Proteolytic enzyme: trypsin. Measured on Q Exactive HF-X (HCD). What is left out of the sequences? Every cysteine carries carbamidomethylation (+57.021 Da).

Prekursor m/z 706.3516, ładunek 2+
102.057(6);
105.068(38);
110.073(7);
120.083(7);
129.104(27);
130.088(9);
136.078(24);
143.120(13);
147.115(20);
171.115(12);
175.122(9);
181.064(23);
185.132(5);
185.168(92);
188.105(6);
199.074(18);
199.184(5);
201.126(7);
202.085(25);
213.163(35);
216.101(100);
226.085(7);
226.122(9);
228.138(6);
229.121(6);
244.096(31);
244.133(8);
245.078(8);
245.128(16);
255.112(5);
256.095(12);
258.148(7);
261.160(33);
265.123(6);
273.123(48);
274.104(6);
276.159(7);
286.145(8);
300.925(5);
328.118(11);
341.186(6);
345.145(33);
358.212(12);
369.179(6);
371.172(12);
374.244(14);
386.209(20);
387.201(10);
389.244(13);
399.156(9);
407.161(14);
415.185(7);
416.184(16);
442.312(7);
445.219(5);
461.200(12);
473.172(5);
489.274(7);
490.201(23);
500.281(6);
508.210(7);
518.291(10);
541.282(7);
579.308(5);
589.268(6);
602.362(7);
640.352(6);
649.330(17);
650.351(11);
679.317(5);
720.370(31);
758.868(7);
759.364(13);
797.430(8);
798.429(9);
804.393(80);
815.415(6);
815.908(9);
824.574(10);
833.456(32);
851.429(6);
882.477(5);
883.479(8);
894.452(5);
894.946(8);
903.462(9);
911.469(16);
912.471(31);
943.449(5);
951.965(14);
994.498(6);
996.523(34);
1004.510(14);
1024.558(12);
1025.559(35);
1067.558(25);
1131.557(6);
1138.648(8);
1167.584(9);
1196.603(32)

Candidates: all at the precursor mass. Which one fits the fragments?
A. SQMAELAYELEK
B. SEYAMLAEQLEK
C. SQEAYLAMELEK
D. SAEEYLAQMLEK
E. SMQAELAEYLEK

Best fit: C

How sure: near certain
Marked peaks:
| m/z | ion |
|---|---|
| 102.057 | E immonium |
| 129.104 | y1-H2O |
| 130.088 | y1-NH3 |
| 136.078 | Y immonium |
| 147.115 | y1 |
| 188.105 | a2 |
| 199.074 | b2-NH3 |
| 216.101 | b2 |
| 258.148 | y2-H2O |
| 276.159 | y2 |
| 328.118 | b3-NH3 |
| 345.145 | b3 |
| 389.244 | y3 |
| 399.156 | b4-NH3 |
| 416.184 | b4 |
| 445.219 | internal LAME |
| 500.281 | y4-H2O |
| 518.291 | y4 |
| 649.330 | y5 |
| 720.370 | y6 |
| 833.456 | y7 |
| 996.523 | y8 |
| 1067.558 | y9 |
| 1196.603 | y10 |